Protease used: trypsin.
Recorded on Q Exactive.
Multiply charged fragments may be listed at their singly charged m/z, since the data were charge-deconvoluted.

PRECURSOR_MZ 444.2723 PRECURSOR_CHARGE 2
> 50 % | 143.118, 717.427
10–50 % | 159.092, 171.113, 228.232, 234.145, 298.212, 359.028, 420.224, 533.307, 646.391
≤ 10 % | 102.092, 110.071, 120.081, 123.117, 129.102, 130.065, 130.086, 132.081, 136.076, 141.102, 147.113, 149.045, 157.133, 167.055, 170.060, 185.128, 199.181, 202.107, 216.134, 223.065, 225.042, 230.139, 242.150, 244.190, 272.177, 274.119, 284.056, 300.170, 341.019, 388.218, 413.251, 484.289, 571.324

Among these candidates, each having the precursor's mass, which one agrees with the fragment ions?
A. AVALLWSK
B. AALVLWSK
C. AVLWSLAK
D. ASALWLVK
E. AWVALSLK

Answer: A, AVALLWSK.

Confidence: very high, 99%
Matched peaks: y1-H2O+ at 129.102, y1-NH3+ at 130.086, a2+ at 143.118, y1+ at 147.113, internal AL-CO at 157.133, imm W at 159.092, b2+ at 171.113, internal AL at 185.128, y2-H2O+ at 216.134, y2+ at 234.145, b3+ at 242.150, internal LW-CO at 272.177, internal WS at 274.119, internal ALL at 298.212, internal LW at 300.170, internal LLW at 413.251, y3+ at 420.224, internal ALLW at 484.289, y4+ at 533.307, y5+ at 646.391, y6+ at 717.427